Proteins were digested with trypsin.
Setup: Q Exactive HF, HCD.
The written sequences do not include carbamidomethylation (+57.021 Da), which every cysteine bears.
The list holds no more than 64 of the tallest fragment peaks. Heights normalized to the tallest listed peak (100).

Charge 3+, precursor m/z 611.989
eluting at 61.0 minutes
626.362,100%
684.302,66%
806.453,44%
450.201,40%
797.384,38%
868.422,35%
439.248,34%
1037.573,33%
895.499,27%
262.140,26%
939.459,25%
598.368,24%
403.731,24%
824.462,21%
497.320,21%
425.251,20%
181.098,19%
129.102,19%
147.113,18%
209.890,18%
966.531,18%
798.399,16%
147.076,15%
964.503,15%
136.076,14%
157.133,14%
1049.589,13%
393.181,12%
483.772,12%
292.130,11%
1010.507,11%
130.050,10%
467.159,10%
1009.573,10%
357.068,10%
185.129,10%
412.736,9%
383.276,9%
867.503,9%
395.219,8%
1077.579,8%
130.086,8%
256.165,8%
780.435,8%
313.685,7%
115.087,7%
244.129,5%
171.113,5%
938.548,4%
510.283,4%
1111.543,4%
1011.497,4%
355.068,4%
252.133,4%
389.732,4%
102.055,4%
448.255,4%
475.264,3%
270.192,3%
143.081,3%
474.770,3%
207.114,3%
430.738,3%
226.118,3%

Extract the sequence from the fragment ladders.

Neutral mass 1832.945 Da (precursor m/z 611.989, 3+).

Starting from water plus a proton (19.018), the y series reads from the C-terminus:
y1 147.113: +128.095 = K
y2 262.140: +115.027 = D
y3 393.181: +131.041 = M
y4 450.201: +57.020 = G
y6 684.302: +234.101 = a gap consistent with A + Y, or F + S, or H + P
y7 797.384: +113.082 = L/I
y8 868.422: +71.038 = A
y9 939.459: +71.037 = A
y11 1111.543: +172.084 = a gap consistent with A + T
MH+ minus the last y ion: 722.41 = a gap of unknown composition

We read the b series from the N-terminus, starting from a proton (1.007):
b2 270.192: +269.185 = a gap consistent with L/I + R
b3 383.276: +113.084 = L/I
b4 497.320: +114.044 = N
b5 626.362: +129.042 = E
b7 824.462: +198.100 = a gap consistent with P + T
b8 895.499: +71.037 = A
b9 966.531: +71.032 = A
b10 1037.573: +71.042 = A

The complement of y 1111.543 lies 97.05 from b 626.362: P
The complement of y 1111.543 lies 101.05 from b 824.462: T

The steps fix <269.185>LNEPTAAAL<234.101>GMDK, where a mass stands for residues that they leave open. Mass does not tell L from I, so L stands for either.

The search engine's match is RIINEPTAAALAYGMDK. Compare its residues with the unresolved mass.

269.185 = RI (calculated 269.185)
234.101 = AY (calculated 234.100)
Its calculated mass is 1832.945 Da, and the precursor gives 1832.945.

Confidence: high
Interpreted peaks: 626.362 b(5), 684.302 y(6), 806.453 b(7)-H2O, 450.201 y(4), 797.384 y(7), 868.422 y(8), 439.248 b(8)-H2O^2, 1037.573 b(10), 895.499 b(8), 262.140 y(2), 939.459 y(9), 598.368 a(5), 403.731 b(7)-H2O^2, 824.462 b(7), 497.320 b(4), 129.102 y(1)-H2O, 147.113 y(1), 966.531 b(9), 136.076 Y immonium, 157.133 int(AL-CO), 393.181 y(3), 483.772 b(9)^2, 292.130 int(AYG), 467.159 int(YGMD), 1009.573 a(10), 185.129 int(AL), 412.736 b(7)^2, 383.276 b(3), 867.503 a(8), 130.086 y(1)-NH3, 256.165 int(AAL), 313.685 b(5)^2, 115.087 int(AA-CO), 244.129 y(2)-H2O, 510.283 b(10)-H2O^2, 1111.543 y(11), 102.055 E immonium, 448.255 b(8)^2, 270.192 b(2), 143.081 int(AA), 474.770 b(9)-H2O^2